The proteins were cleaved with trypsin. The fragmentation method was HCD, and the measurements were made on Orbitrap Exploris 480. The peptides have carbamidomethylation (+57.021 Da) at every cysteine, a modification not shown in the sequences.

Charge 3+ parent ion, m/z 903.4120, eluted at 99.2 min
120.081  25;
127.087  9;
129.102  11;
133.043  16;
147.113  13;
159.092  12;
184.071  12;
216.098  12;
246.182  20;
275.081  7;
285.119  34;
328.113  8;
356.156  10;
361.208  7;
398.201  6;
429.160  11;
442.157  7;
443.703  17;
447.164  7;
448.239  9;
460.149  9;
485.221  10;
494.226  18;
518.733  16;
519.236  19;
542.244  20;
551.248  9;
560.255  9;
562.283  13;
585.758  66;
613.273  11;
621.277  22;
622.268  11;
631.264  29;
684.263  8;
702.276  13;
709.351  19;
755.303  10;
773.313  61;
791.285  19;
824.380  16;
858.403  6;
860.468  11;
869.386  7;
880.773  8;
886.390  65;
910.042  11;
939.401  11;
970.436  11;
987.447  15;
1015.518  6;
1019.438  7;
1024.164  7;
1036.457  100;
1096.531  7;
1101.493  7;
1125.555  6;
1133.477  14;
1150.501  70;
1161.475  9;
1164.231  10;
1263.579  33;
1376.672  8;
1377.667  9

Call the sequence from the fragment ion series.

The precursor sits at m/z 903.4120 with charge 3+, so the neutral mass is 2707.214 Da.

In the y series, reading runs from the C-terminus and begins at water plus a proton (19.018):
y1 147.113: +128.095 = K
y2 246.182: +99.069 = V
y3 361.208: +115.026 = D
y4 448.239: +87.031 = S
y5 562.283: +114.044 = N
y6 709.351: +147.068 = F
y7 824.380: +115.029 = D
y8 939.401: +115.021 = D
y9 1036.457: +97.056 = P
y10 1150.501: +114.044 = N
y11 1263.579: +113.078 = L/I
y12 1376.672: +113.093 = L/I
MH+ minus the last y ion: 1331.55 = residues not identified by this step

b-ion ladder, read starting at the N-terminus, from a single proton (1.007):
b(n) 460.149: +459.142 = residues not identified by this step
b(n) 702.276: +242.127 = maybe E + L/I, or K + N; order not shown
b(n) 773.313: +71.037 = A
b(n) 886.390: +113.077 = L/I
b(n) 987.447: +101.057 = T
b(n) 1101.493: +114.046 = N

Given the precursor mass, the b ion at 1101.493 and the y ion at 1376.672 break bonds that are 231.06 apart: maybe A + C(+57.02); order not shown

These singly charged ions give only part of the sequence: (459.142 Da)(242.127 Da)ALTN(231.06 Da)LLNPDDFNSDVK. Each L may be isoleucine.

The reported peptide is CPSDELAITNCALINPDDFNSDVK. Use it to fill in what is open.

459.142 = C[Carbamidomethyl]PSD (calculated 459.142)
242.127 = EL (calculated 242.127)
231.06 = C[Carbamidomethyl]A (calculated 231.068)
Its calculated mass is 2707.211 Da, and the precursor gives 2707.214.

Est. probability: 0.98
Interpreted peaks: 120.081 [imm(F)], 129.102 [y1-H2O], 133.043 [a1], 147.113 [y1], 216.098 [int TN], 246.182 [y2], 275.081 [int NC], 328.113 [int PDD], 361.208 [y3], 429.160 [int PSDE], 442.157 [int NPDD], 447.164 [int TNCA], 448.239 [y4], 460.149 [b4], 518.733 [y9 2+], 519.236 [y9 2+ isotope], 542.244 [int PSDEL], 562.283 [y5], 684.263 [b6-H2O], 702.276 [b6], 709.351 [y6], 755.303 [b7-H2O], 773.313 [b7], 824.380 [y7], 858.403 [a8], 886.390 [b8], 939.401 [y8], 987.447 [b9], 1019.438 [y9-NH3], 1036.457 [y9], 1101.493 [b10], 1133.477 [y10-NH3], 1150.501 [y10], 1263.579 [y11], 1376.672 [y12], 1377.667 [y12 isotope]